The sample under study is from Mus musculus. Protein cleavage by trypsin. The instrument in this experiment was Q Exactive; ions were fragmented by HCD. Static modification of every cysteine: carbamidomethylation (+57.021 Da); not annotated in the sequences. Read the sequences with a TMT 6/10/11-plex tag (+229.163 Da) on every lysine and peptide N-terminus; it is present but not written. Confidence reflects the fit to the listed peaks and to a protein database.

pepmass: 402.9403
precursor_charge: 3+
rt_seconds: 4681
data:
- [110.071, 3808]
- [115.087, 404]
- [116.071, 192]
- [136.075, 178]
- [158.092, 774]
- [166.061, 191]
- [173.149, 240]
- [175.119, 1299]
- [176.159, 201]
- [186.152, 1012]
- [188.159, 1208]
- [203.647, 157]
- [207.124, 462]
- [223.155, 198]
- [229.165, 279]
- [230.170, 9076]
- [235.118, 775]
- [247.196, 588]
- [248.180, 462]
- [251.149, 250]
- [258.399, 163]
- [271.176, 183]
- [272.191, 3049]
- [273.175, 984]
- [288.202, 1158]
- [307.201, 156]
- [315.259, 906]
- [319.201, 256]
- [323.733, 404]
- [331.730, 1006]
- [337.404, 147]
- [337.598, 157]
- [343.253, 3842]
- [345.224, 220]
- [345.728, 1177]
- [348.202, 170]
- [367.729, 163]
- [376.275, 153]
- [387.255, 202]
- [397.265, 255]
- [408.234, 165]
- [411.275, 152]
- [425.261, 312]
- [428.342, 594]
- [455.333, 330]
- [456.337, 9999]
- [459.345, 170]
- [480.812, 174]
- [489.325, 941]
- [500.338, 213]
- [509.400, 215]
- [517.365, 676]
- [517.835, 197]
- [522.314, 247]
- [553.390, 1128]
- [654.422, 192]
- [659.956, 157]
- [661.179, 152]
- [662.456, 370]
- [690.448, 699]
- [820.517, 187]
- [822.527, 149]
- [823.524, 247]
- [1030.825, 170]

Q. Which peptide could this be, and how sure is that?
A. LLPLPLGVR, 90%

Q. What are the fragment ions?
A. {"175.119": "y1", "271.176": "y5(2+)", "654.422": "y6", "343.253": "b1", "456.337": "b2", "553.390": "b3", "158.092": "y1-NH3", "319.201": "y6-NH3(2+)", "367.729": "y7-NH3(2+)", "315.259": "a1", "428.342": "a2", "397.265": "precursor-NH3(3+)", "230.170": "whole tag"}

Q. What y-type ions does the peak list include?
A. y1, y5 and y6.